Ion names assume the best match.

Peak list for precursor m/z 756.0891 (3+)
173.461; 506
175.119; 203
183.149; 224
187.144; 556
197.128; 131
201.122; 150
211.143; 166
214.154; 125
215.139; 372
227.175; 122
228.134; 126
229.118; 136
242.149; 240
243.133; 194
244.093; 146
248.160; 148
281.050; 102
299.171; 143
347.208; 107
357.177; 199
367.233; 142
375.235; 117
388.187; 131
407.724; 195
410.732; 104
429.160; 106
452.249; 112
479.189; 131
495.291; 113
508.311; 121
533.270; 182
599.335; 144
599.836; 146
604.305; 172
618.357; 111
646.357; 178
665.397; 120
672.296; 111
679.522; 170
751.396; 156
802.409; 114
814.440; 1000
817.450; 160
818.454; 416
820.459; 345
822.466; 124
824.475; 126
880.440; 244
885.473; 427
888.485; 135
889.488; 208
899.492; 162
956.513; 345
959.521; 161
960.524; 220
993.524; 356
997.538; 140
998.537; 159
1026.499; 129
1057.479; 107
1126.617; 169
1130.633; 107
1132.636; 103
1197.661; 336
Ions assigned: 175.119 y1, 375.235 y3, 604.305 y5, 814.440 y7, 407.724 y7²⁺, 885.473 y8, 956.513 y9, 1126.617 y11, 228.134 b3, 533.270 b6, 646.357 b7, 899.492 b10, 1197.661 b13, 618.357 a7, 242.149 int(AIG), 299.171 int(LQG), 367.233 int(IGPV), 495.291 int(PVLQG)
Assignment: LGGFSAIGPVLQGLAAPINDLSR, 0.99
Mods: none
Chemical formula: C102H168N28O30
Monoisotopic mass: 2265.2481 Da
Explained intensity: 34%
Cleavages seen: 12 of 22
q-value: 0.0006

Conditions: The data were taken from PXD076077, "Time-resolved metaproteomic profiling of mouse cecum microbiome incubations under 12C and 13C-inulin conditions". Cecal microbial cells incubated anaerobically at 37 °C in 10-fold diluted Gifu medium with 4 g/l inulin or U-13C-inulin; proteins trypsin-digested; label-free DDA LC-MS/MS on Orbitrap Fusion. Peptides were produced with trypsin as the protease. Acquisition details: instrument Orbitrap Fusion, fragmentation HCD.